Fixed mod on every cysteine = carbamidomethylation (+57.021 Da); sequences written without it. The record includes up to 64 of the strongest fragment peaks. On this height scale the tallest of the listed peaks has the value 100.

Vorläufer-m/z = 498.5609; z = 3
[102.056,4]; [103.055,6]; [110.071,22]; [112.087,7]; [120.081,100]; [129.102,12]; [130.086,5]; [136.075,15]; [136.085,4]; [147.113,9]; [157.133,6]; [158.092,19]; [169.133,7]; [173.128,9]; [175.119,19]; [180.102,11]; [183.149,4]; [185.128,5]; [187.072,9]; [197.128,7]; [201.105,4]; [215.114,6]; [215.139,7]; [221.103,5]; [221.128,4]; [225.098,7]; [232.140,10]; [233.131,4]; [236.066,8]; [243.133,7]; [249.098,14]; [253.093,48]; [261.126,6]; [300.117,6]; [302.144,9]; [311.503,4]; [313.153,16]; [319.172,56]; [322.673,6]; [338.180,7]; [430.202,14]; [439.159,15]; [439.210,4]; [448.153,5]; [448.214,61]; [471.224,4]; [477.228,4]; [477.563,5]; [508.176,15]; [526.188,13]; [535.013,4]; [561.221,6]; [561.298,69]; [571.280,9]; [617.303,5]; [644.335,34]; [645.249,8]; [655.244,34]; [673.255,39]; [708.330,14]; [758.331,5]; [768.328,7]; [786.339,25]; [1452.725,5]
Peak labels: y(1) = 175.119 | y(2) = 232.140 | y(3) = 319.172 | y(4) = 448.214 | y(5) = 561.298 | y(6) = 708.330 | b(2) = 253.093 | b(4) = 439.159 | b(5) = 526.188 | b(6) = 673.255 | b(7) = 786.339 | y(1)-NH3 = 158.092 | y(2)-NH3 = 215.114 | y(3)-NH3 = 302.144 | y(4)-H2O = 430.202 | y(6)-CH4SO = 644.335 | b(5)-H2O = 508.176 | b(6)-H2O = 655.244 | b(7)-H2O = 768.328 | a(2) = 225.098 | precursor-CH4SO³⁺ = 477.228 | GE internal = 187.072 | LE-CO internal = 215.139 | LM[Oxidation]-CO internal = 233.131 | LE internal = 243.133 | LM[Oxidation] internal = 261.126 | immonium E = 102.056 | immonium H = 110.071 | immonium R-NH3 = 112.087 | immonium F = 120.081 | precursor-CH4SO³⁺ iso1 = 477.563
Peptide: DHGESFLM[Oxidation]LESGR
Probability: 0.99
Mods: oxidation on M8 | Elemental formula: C62H96N18O23S | Calculated mass: 1492.6616 Da | Cleavages seen: 10 of 12 | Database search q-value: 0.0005 | Neutral mass: 1492.661 Da | Order not shown by the fragments: D1-H2, G3-E4

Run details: Digestion of the proteins employed trypsin. Fragment spectra were generated by HCD and measured on Q Exactive.